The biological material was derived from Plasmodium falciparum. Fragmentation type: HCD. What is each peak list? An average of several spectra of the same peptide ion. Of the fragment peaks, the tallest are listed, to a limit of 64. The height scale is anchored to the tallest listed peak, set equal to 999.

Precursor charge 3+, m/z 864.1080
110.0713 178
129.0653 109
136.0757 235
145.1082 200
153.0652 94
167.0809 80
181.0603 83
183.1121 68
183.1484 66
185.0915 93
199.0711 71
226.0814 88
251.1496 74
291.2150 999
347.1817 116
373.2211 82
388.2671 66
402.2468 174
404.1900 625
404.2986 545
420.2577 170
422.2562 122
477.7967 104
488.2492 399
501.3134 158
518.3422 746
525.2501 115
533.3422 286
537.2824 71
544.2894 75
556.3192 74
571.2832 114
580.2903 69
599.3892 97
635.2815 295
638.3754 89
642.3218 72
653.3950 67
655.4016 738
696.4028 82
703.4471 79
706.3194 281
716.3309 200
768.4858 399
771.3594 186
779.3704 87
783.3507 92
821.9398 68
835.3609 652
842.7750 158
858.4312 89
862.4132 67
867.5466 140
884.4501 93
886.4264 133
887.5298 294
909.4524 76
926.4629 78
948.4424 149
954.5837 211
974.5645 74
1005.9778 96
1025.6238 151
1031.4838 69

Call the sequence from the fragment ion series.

The precursor has m/z 864.1080 and charge 3+, which gives a neutral mass of 2589.302 Da.

y-ion series, C-terminus onward, starting at 19.018 (water plus a proton):
y1 291.2150: +272.1972 = K(+144.10)
y2 404.2986: +113.0836 = L/I
y3 518.3422: +114.0436 = N
y4 655.4016: +137.0594 = H
y5 768.4858: +113.0842 = L/I
y6 867.5466: +99.0608 = V
y7 954.5837: +87.0371 = S
y8 1025.6238: +71.0401 = A
The last y ion falls 1564.69 short of MH+, which corresponds to residues not identified by this step

We read the b series from the N-terminus, starting from a proton (1.007):
b2 373.2211: +372.2138 = possibly D + L/I, or E + V, or M + P, after taking off the terminal +144.10 (order not shown)
b3 488.2492: +115.0281 = D
b4 635.2815: +147.0323 = M(+15.99)
b5 706.3194: +71.0379 = A
b6 835.3609: +129.0415 = E
b7 948.4424: +113.0815 = L/I

Across the two ladders, b 948.4424 to the complement of y 1025.6238: 617.25 = residues not identified by this step

That gives [372.2138]DM(ox)AEL[617.25]ASVLHNLK(itraq4); these steps do not settle the rest. Each L may be isoleucine.

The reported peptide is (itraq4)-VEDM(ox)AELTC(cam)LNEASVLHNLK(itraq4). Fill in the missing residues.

Gap 372.2138 -> (itraq4)-VE (372.213)
Gap 617.25 -> TC(cam)LNE (617.248)
Calculated mass 2589.302 Da; observed 2589.302 Da.

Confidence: secure
Interpreted peaks: y1 +K(itraq4) = 291.2150 | y2 +L = 404.2986 | y3 +N = 518.3422 | y4 +H = 655.4016 | y5 +L = 768.4858 | y6 +V = 867.5466 | y7 +S = 954.5837 | y7^2+ = 477.7967 | y8 +A = 1025.6238 | y13^2+ = 821.9398 | b2 +(itraq4)-VE = 373.2211 | b3 +D = 488.2492 | b4 +M(ox) = 635.2815 | b5 +A = 706.3194 | b6 +E = 835.3609 | b7 +L = 948.4424 | y3-NH3 = 501.3134 | y4-NH3 = 638.3754 | b4-CH4SO = 571.2832 | b5-CH4SO = 642.3218 | b6-CH4SO = 771.3594 | b7-CH4SO = 884.4501 | b8-H2O = 1031.4838 | prec-CH4SO^3+ = 842.7750 | prec-NH3^3+ = 858.4312 | internal LH = 251.1496 | imm. H = 110.0713 | whole tag = 145.1082